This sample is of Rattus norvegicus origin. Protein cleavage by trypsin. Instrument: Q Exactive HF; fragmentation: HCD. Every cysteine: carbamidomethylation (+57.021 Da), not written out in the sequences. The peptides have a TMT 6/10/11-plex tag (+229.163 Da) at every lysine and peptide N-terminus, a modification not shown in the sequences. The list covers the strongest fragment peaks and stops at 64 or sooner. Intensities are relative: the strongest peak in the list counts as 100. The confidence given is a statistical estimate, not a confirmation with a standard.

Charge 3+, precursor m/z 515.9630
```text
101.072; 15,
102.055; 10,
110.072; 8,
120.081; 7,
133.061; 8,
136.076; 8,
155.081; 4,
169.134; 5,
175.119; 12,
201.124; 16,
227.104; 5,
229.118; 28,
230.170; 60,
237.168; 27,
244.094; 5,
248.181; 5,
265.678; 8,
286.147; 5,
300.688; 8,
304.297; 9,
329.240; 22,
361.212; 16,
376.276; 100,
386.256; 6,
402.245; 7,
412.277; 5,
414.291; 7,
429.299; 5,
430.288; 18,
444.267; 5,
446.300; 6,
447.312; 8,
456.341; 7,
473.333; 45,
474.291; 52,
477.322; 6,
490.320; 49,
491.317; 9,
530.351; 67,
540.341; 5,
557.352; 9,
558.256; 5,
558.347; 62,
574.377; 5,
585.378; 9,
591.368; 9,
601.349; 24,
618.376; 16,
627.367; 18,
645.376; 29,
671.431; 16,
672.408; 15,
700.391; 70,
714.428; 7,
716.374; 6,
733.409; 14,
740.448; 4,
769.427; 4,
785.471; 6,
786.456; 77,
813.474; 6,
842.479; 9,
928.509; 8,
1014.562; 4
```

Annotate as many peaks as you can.
376.276 -> y(1)+, 490.320 -> y(2)+, 618.376 -> y(3)+, 733.409 -> y(4)+, 361.212 -> b(1)+, 474.291 -> b(2)+, 700.391 -> b(4)+, 813.474 -> b(5)+, 928.509 -> b(6)+, 601.349 -> y(3)-NH3+, 716.374 -> y(4)-NH3+, 446.300 -> a(2)+, 101.072 -> Imm-Q, 102.055 -> Imm-E, 230.170 -> whole tag

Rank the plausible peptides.
MLPEIDQNK
How sure: 99%